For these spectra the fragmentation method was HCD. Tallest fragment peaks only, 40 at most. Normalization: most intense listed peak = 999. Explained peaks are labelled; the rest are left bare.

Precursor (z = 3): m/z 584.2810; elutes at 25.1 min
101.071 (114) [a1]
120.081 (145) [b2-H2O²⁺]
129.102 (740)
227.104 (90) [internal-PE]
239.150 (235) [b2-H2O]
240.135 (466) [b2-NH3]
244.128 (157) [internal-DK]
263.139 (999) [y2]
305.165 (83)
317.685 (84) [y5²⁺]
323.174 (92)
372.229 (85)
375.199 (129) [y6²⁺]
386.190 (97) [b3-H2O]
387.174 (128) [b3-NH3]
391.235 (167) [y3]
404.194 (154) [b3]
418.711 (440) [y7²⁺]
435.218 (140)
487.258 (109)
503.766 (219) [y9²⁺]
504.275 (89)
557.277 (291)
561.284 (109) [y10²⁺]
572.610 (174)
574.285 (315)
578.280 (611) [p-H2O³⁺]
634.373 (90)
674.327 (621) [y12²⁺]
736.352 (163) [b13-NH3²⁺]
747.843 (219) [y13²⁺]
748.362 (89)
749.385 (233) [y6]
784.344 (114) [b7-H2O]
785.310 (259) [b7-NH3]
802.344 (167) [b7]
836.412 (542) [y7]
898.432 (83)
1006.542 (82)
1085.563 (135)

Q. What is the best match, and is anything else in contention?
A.
1. QKM(ox)PEDGLSDDKKPF - 99%

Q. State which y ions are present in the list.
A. y2, y3, y5, y6, y7, y9, y10, y12 and y13.

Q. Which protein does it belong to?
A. Caldesmon (CALD1, Q05682), residues 620 to 634.

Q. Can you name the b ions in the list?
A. b3 and b7.